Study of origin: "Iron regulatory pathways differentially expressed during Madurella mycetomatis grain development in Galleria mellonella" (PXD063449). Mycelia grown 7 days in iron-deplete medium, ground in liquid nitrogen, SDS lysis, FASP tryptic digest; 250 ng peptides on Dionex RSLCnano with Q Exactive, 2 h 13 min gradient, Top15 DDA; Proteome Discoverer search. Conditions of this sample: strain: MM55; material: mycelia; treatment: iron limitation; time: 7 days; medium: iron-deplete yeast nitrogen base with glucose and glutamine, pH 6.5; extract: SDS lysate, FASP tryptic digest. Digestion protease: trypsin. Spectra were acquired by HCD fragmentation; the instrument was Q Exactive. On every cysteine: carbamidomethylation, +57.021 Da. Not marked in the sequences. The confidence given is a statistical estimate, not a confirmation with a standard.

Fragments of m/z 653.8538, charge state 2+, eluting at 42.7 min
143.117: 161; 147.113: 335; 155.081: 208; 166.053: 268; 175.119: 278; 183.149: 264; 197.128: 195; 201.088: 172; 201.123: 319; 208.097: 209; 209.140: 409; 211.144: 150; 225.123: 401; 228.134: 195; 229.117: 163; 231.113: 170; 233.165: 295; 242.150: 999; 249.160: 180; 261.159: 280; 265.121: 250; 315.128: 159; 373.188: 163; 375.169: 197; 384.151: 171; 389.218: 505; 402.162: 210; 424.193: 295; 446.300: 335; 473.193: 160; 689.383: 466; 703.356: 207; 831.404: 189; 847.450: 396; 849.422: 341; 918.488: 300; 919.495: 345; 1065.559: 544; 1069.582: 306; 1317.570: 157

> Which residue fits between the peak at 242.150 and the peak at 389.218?
Delta = 147.068; match: phenylalanine (F) (residue mass 147.068).

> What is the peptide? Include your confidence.
IQFASAGADSLVK 0.99

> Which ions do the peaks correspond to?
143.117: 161 unassigned; 147.113: 335 y1; 155.081: 208 unassigned; 166.053: 268 unassigned; 175.119: 278 unassigned; 183.149: 264 unassigned; 197.128: 195 unassigned; 201.088: 172 unassigned; 201.123: 319 unassigned; 208.097: 209 unassigned; 209.140: 409 unassigned; 211.144: 150 unassigned; 225.123: 401 b2-17; 228.134: 195 unassigned; 229.117: 163 unassigned; 231.113: 170 unassigned; 233.165: 295 unassigned; 242.150: 999 b2; 249.160: 180 unassigned; 261.159: 280 unassigned; 265.121: 250 unassigned; 315.128: 159 internal AGAD; 373.188: 163 unassigned; 375.169: 197 unassigned; 384.151: 171 unassigned; 389.218: 505 b3; 402.162: 210 unassigned; 424.193: 295 unassigned; 446.300: 335 y4; 473.193: 160 unassigned; 689.383: 466 y7; 703.356: 207 unassigned; 831.404: 189 unassigned; 847.450: 396 y9; 849.422: 341 unassigned; 918.488: 300 y10; 919.495: 345 y10 13C; 1065.559: 544 y11; 1069.582: 306 unassigned; 1317.570: 157 unassigned

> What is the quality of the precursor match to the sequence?
Theoretical m/z 653.8537; mass error +0.1 ppm.

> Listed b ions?
b2 and b3.